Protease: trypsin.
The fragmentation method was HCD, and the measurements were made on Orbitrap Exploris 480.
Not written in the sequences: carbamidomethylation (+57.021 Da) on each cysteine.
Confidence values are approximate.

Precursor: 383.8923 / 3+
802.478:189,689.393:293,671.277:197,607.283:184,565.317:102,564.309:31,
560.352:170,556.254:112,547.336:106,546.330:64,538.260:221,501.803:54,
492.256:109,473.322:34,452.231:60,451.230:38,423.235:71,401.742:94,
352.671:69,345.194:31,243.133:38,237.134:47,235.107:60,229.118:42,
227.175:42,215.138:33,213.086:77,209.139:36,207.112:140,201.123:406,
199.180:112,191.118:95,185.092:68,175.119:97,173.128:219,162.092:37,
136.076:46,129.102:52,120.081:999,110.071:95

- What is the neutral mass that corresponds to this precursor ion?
  1148.655 Da = 3 × (m/z − 1.00728).

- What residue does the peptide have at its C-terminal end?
  Arginine, R.

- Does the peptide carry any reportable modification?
  No.

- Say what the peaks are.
  y(1) at 175.119 | y(4) at 473.322 | y(5) at 560.352 | y(6) at 689.393 | y(7) at 802.478 | y(7) 2+ at 401.742 | y(9) 2+ at 501.803 | b(2) at 235.107 | a(2) at 207.112 | SI-CO internal at 173.128 | II-CO internal at 199.180 | SI internal at 201.123 | IE-CO internal at 215.138 | II internal at 227.175 | IE internal at 243.133 | immonium F at 120.081

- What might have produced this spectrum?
  FSIIESGLKR - firm, 99%

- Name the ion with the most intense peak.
  The ion immonium F gives the peak at m/z 120.081; it corresponds to the immonium ion of phenylalanine.